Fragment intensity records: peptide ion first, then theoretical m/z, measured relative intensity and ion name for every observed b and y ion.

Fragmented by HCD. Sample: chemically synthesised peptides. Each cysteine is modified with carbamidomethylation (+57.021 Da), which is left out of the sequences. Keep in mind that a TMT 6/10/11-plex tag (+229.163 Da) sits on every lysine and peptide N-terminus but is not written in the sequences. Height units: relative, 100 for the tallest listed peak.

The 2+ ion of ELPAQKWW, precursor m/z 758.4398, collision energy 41
```
205.097, 2 "y1"
359.213, 100 "b1"
472.297, 52 "b2"
563.355, 8 "b6(2+)"
569.350, 8 "b3"
640.387, 14 "b4"
656.395, 3 "b7(2+)"
748.434, 13 "y3"
768.445, 16 "b5"
876.493, 9 "y4"
947.530, 6 "y5"
1044.583, 27 "y6"
1157.667, 8 "y7"
```

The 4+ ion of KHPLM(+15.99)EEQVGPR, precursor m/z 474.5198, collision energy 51
```
175.119, 19 "y1"
242.167, 4 "b2(3+)"
272.172, 7 "y2"
274.518, 1 "b3(3+)"
294.218, 32 "b1(2+)"
329.193, 25 "y3"
362.747, 100 "b2(2+)"
411.274, 9 "b3(2+)"
428.262, 13 "y4"
467.816, 11 "b4(2+)"
556.320, 7 "y5"
587.428, 18 "b1"
685.363, 2 "y6"
724.487, 5 "b2"
814.405, 2 "y7"
```

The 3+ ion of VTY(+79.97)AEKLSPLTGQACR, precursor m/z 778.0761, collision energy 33
```
175.119, 61 "y1"
329.239, 79 "b1"
335.150, 8 "y2"
406.187, 18 "y3"
430.286, 11 "b2"
591.267, 16 "y5"
615.830, 95 "b6(2+)"
672.372, 96 "b7(2+)"
692.314, 27 "y6"
715.888, 70 "b8(2+)"
730.416, 53 "y11(2+)"
764.415, 25 "b9(2+)"
794.938, 16 "y12(2+)"
820.957, 26 "b10(2+)"
873.396, 19 "b5"
902.451, 100 "y8"
951.971, 17 "y14(2+)"
964.021, 24 "b13(2+)"
989.483, 57 "y9"
999.539, 15 "b14(2+)"
1002.495, 68 "y15(2+)"
1079.555, 45 "b15(2+)"
1102.567, 40 "y10"
```

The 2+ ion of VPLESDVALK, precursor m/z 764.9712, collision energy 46
```
329.239, 100 "b1"
376.276, 75 "y1"
426.291, 9 "b2"
489.360, 43 "y2"
539.375, 8 "b3"
560.397, 35 "y3"
659.465, 25 "y4"
668.418, 5 "b4"
774.492, 4 "y5"
861.524, 10 "y6"
870.477, 18 "b6"
969.545, 3 "b7"
990.567, 4 "y7"
1103.651, 3 "y8"
1200.704, 6 "y9"
```

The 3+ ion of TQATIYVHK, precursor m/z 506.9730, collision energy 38
```
257.171, 71 "y2(2+)"
306.705, 9 "y3(2+)"
331.218, 5 "b1"
376.276, 88 "y1"
388.237, 4 "y4(2+)"
459.276, 18 "b2"
513.335, 100 "y2"
530.314, 30 "b3"
612.403, 25 "y3"
631.361, 68 "b4"
744.445, 47 "b5"
775.466, 13 "y4"
888.550, 1 "y5"
907.509, 18 "b6"
1006.577, 4 "b7"
```

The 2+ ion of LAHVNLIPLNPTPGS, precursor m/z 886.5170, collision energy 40
```
260.124, 100 "y3"
343.254, 17 "b1"
361.172, 6 "y4"
414.291, 37 "b2"
458.225, 4 "y5"
495.819, 7 "b7(2+)"
544.345, 1 "b8(2+)"
551.350, 63 "b3"
650.419, 33 "b4"
764.462, 63 "b5"
877.546, 54 "b6"
990.630, 26 "b7"
```